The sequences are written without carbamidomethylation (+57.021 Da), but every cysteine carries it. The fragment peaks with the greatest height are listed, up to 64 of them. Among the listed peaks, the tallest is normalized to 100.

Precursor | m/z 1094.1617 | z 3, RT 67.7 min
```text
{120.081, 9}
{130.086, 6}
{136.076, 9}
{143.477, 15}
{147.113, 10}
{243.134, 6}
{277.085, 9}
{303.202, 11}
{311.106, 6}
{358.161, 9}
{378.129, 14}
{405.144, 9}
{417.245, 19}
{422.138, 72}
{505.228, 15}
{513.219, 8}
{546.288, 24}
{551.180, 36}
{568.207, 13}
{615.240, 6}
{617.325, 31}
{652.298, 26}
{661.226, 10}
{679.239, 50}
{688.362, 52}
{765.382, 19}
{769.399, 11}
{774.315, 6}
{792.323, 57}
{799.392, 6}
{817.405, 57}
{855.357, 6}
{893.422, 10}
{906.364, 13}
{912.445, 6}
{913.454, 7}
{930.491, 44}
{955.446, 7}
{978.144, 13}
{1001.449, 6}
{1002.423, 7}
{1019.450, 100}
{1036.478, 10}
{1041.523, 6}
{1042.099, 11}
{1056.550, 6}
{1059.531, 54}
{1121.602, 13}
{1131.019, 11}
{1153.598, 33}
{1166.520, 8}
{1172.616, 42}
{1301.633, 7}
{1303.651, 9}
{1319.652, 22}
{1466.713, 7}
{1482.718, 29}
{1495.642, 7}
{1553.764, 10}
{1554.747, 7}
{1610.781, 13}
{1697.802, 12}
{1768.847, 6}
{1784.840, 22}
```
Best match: QYM(+15.99)EQLNIFDDVSSGAYMLELEAAENGVK - 90%
PTMs: oxidation on M3 | Formula: C142H218N34O51S2 | Calculated monoisotopic mass: 3279.4952 Da | Precursor mass error: -9.7 ppm | Protein: Chromosome condensation protein dpy-27 (dpy-27, P48996) | Organism: Caenorhabditis elegans | Neutral mass: 3279.463 Da | Residues whose order the peaks leave open: Q1-E4, Q5-I8, F9-V12, S13-A16, G27-V28
Peak annotations:
```text
{120.081, 9} imm(F)
{130.086, 6} y1-NH3+
{136.076, 9} imm(Y)
{143.477, 15} unassigned
{147.113, 10} y1+
{243.134, 6} internal LE
{277.085, 9} internal M(+15.99)E
{303.202, 11} y3+
{311.106, 6} internal YM(+15.99)
{358.161, 9} unassigned
{378.129, 14} internal FDD
{405.144, 9} internal M(+15.99)EQ
{417.245, 19} y4+
{422.138, 72} b3-NH3+
{505.228, 15} unassigned
{513.219, 8} unassigned
{546.288, 24} y5+
{551.180, 36} b4-NH3+
{568.207, 13} b4+
{615.240, 6} unassigned
{617.325, 31} y6+
{652.298, 26} unassigned
{661.226, 10} unassigned
{679.239, 50} b5-NH3+
{688.362, 52} y7+
{765.382, 19} unassigned
{769.399, 11} unassigned
{774.315, 6} unassigned
{792.323, 57} b6-NH3+
{799.392, 6} y8-H2O+
{817.405, 57} y8+
{855.357, 6} unassigned
{893.422, 10} unassigned
{906.364, 13} b7-NH3+
{912.445, 6} unassigned
{913.454, 7} y9-NH3+
{930.491, 44} y9+
{955.446, 7} unassigned
{978.144, 13} unassigned
{1001.449, 6} unassigned
{1002.423, 7} unassigned
{1019.450, 100} b8-NH3+
{1036.478, 10} b8+
{1041.523, 6} y10-H2O+
{1042.099, 11} unassigned
{1056.550, 6} unassigned
{1059.531, 54} y10+
{1121.602, 13} unassigned
{1131.019, 11} unassigned
{1153.598, 33} unassigned
{1166.520, 8} b9-NH3+
{1172.616, 42} y11+
{1301.633, 7} unassigned
{1303.651, 9} y12+
{1319.652, 22} unassigned
{1466.713, 7} y13+
{1482.718, 29} unassigned
{1495.642, 7} b12-NH3+
{1553.764, 10} unassigned
{1554.747, 7} unassigned
{1610.781, 13} unassigned
{1697.802, 12} unassigned
{1768.847, 6} y17+
{1784.840, 22} unassigned
```

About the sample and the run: The sample originates from Caenorhabditis elegans. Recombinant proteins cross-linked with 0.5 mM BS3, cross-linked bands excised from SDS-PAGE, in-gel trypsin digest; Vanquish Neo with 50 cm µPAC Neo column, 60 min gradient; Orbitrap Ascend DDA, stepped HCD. The sample: treatment: BS3 cross-linking; dose: 0.5 mM BS3; extract: in-gel trypsin digest of cross-linked bands. The proteins were cleaved with trypsin. Acquired on Orbitrap Ascend.